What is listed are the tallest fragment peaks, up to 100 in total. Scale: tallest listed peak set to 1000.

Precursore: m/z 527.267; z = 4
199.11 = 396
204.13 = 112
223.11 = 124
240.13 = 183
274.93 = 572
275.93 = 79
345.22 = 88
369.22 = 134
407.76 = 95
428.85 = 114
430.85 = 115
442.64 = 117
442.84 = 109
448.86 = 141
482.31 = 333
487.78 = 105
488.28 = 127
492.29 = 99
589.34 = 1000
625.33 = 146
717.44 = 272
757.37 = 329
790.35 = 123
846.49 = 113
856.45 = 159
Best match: SYRGPNDDNLGAEKPFLGR (prob. 0.90)
Formula: C91H140N28O30; Calculated monoisotopic mass: 2105.0290 Da; Share of listed intensity explained: 40%; Bonds covered: 7 of 18; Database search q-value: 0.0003; Measured neutral mass: 2105.039 Da
Ion assignments: 223.11 a2, 345.22 y3, 487.78 y9++, 488.28 y9++ isotope, 492.29 y4, 589.34 y5, 717.44 y6, 790.35 b7, 846.49 y7

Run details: Peptides were generated by digestion with trypsin. Instrument: Q Exactive; fragmentation: HCD.